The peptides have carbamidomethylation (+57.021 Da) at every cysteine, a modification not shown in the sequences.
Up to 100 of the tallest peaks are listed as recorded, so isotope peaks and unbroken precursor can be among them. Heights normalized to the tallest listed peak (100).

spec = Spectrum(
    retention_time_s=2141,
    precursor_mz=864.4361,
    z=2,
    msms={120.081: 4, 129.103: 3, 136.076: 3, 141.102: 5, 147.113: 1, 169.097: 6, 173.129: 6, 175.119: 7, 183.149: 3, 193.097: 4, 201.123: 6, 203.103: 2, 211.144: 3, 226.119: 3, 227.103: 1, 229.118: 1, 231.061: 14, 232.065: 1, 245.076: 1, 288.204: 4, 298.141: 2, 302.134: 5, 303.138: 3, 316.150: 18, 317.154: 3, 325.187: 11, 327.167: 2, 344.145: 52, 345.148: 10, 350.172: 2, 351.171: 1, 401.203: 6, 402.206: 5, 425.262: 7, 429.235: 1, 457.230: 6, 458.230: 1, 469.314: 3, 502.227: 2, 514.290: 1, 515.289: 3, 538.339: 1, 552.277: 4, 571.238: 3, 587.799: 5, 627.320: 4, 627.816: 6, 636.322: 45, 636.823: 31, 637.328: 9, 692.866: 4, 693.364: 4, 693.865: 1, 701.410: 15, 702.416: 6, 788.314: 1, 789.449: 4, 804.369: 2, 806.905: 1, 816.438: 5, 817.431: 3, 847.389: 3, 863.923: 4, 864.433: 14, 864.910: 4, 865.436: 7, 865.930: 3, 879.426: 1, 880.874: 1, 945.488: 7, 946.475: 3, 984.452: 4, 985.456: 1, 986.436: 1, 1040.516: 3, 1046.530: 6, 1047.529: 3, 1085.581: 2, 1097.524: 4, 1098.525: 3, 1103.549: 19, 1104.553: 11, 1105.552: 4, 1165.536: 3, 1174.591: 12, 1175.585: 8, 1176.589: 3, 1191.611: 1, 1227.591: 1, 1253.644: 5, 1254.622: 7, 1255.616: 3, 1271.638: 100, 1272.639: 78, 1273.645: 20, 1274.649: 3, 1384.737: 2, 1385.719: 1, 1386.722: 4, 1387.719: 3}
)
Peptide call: DDLLPAGTEDYIHIR
Certainty: almost certain
Elemental formula: C76H118N20O26
Monoisotopic mass: 1726.8526 Da
Mass error: +2.9 ppm
Intensity explained: 81%
Bonds covered: 12 of 14
Interpreted peaks: immonium Y at 136.076; int PA-28 at 141.102; int PA at 169.097; y1 at 175.119; int LP-28 at 183.149; int DL-28 at 201.123; int LP at 211.144; int PAG at 226.119; int DL at 229.118; b2 at 231.061; b2 isotope at 232.065; int ED at 245.076; y2 at 288.204; a3 at 316.150; a3 isotope at 317.154; int PAGT at 327.167; b3 at 344.145; b3 isotope at 345.148; y3 at 425.262; a4 at 429.235; b4 at 457.230; b4 isotope at 458.230; y9(2+) at 552.277; int PAGTED at 571.238; y10(2+) at 587.799; y11-18(2+) at 627.320; y11-17(2+) at 627.816; y11(2+) at 636.322; y11(2+) isotope at 636.823; y11(2+) 2nd isotope at 637.328; y12(2+) at 692.866; y12(2+) isotope at 693.364; y12(2+) 2nd isotope at 693.865; y5 at 701.410; y5 isotope at 702.416; y6 at 816.438; p(2+) at 864.433; y7 at 945.488; y8 at 1046.530; y8 isotope at 1047.529; y9 at 1103.549; y9 isotope at 1104.553; y9 2nd isotope at 1105.552; y10 at 1174.591; y10 isotope at 1175.585; y10 2nd isotope at 1176.589; y11-17 at 1254.622; y11-17 isotope at 1255.616; y11 at 1271.638; y11 isotope at 1272.639; y11 2nd isotope at 1273.645; y11 3rd isotope at 1274.649; y12 at 1384.737

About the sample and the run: Sample species: Homo sapiens. Sample details: run type: fraction series; strain: Hep3B; material: cells; health: hepatocellular carcinoma; method: Q Exactive, data-dependent LC-MS/MS; fraction: fraction 2. Frag. method: HCD.